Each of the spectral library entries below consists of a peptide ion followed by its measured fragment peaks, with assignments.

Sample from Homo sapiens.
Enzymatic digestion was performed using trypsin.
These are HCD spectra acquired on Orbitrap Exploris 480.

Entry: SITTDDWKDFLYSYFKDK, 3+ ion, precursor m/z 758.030
120.08 [19] imm(F)
128.15 [4]
129.10 [31] y1-H2O
136.08 [28] imm(Y)
143.07 [5]
147.11 [6] y1
159.09 [5] imm(W)
173.13 [100] a2
173.15 [7]
183.11 [5] b2-H2O
185.09 [5]
197.95 [4]
200.10 [5]
200.14 [9]
201.12 [26] b2
203.10 [5]
204.14 [4]
207.11 [18]
226.12 [10]
228.50 [87]
228.53 [29]
235.11 [11]
240.13 [5]
244.16 [8]
261.16 [5]
262.14 [8] y2
276.17 [6]
297.16 [4]
299.06 [7]
372.23 [5] y3-H2O
390.24 [8] y3
396.22 [5]
429.09 [5]
433.16 [4] internal-TTDD
456.28 [5]
471.29 [16]
479.64 [4]
530.34 [8]
530.99 [5]
537.31 [7] y4
551.36 [13]
552.35 [5]
575.86 [5]
576.24 [5]
604.85 [5]
618.36 [6]
700.37 [7] y5
712.38 [5]
745.81 [6]
751.80 [8]
752.50 [5]
753.13 [6]
754.69 [5]
787.40 [14] y6
820.43 [7]
820.90 [7]
834.55 [9]
910.46 [5]
918.48 [5]
930.48 [8]
950.47 [18] y7
985.97 [7] y15^2
986.45 [6]
1036.49 [19] y16^2
1037.00 [26] y16^2 M+1
1059.66 [12]
1064.53 [6]
1080.56 [6]
1100.58 [14]
1101.57 [12]
1167.60 [7]
1185.67 [13]
1210.60 [7] y9
1213.66 [13]
1325.64 [8] y10
1326.67 [8]
1457.73 [6]
Conf.: confident